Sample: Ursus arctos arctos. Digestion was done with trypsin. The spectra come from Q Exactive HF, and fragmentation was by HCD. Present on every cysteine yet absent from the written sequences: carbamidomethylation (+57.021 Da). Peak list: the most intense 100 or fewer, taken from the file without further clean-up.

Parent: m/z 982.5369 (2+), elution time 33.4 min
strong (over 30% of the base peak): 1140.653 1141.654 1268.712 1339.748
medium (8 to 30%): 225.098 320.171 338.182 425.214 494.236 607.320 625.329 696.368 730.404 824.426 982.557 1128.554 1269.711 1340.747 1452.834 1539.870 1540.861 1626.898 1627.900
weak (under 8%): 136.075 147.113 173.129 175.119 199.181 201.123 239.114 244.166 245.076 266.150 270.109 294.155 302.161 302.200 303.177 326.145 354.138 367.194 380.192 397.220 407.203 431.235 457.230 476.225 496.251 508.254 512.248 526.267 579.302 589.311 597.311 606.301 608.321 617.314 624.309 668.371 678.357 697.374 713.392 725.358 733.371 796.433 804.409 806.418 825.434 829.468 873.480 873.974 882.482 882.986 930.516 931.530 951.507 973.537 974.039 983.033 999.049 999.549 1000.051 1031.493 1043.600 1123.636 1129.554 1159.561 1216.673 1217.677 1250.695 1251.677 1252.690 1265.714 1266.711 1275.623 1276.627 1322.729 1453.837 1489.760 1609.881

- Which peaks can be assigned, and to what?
  175.119 y1; 303.177 y3; 431.235 y4; 617.314 y5; 730.404 y6; 829.468 y7; 930.516 y8; 1043.600 y9; 1140.653 y10; 1268.712 y11; 1339.748 y12; 1452.834 y13; 1539.870 y14; 1626.898 y15; 882.482 y16^2; 201.123 b2; 338.182 b3; 425.214 b4; 512.248 b5; 625.329 b6; 696.368 b7; 824.426 b8; 1123.636 y10-17; 1250.695 y11-18; 1251.677 y11-17; 1322.729 y12-17; 1609.881 y15-17; 873.480 y16-18^2; 320.171 b3-18; 407.203 b4-18; 494.236 b5-18; 607.320 b6-18; 678.357 b7-18; 806.418 b8-18; 1216.673 b12-18; 173.129 a2; 397.220 a4; 668.371 a7; 796.433 a8; 973.537 p-18^2; 225.098 internal-HS; 239.114 internal-TH; 326.145 internal-THS; 608.321 b6-18 M+1; 697.374 b7 M+1; 825.434 b8 M+1; 873.974 y16-18^2 M+1; 882.986 y16^2 M+1; 974.039 p-18^2 M+1; 1141.654 y10 M+1; 1217.677 b12-18 M+1; 1252.690 y11-17 M+1; 1269.711 y11 M+1; 1340.747 y12 M+1; 1453.837 y13 M+1; 1540.861 y14 M+1; 1627.900 y15 M+1

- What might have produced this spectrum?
    VTHSSLAQPLTVLWQGAR (near certain)

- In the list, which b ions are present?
  b2, b3, b4, b5, b6, b7 and b8.

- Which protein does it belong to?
  Alpha-2-glycoprotein 1, zinc-binding (AZGP1, A0A452QYK8, Ursus americanus), residues 284 to 301; number of other genes with the same peptide: 1.

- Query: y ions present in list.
  y1, y3, y4, y5, y6, y7, y8, y9, y10, y11, y12, y13, y14, y15 and y16.